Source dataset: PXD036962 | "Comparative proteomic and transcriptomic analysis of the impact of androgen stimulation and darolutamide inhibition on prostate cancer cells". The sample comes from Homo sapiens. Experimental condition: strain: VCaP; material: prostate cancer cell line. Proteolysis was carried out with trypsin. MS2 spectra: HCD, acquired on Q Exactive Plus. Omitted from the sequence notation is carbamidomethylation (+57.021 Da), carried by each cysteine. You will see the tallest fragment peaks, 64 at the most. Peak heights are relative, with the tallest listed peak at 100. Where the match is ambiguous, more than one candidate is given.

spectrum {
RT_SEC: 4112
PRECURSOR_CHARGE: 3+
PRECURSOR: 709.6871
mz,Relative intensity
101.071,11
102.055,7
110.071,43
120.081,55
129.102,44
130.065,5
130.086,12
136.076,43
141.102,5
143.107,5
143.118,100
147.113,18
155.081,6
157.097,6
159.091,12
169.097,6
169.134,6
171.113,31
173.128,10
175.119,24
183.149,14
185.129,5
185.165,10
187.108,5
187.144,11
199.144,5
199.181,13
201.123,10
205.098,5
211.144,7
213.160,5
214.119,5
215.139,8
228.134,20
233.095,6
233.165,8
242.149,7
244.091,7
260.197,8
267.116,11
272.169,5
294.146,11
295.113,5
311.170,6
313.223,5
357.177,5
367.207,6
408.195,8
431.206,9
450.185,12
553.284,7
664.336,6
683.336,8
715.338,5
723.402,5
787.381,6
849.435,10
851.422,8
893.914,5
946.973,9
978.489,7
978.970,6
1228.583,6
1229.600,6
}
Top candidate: GIGIEN[Deamidated]IHYLNDGLWHM[Oxidation]K 70%; GIGIENIHYLNDGLWHM[Oxidation]K at M+1 10%
Deamidation and a 13C precursor both add about 1 Da.
Ion assignments under the best match:
* 102.055 = imm E
* 110.071 = imm H
* 129.102 = y1-18
* 130.086 = y1-17
* 136.076 = imm Y
* 143.118 = a2
* 147.113 = y1
* 159.091 = imm W
* 171.113 = b2
* 228.134 = b3
* 294.146 = y2
* 357.177 = y5-17^2
* 367.207 = y3-64
* 431.206 = y3
* 553.284 = y4-64
* 683.336 = y11-64^2
* 715.338 = y11^2
* 893.914 = y14^2
* 946.973 = y16-64^2
* 978.970 = y16^2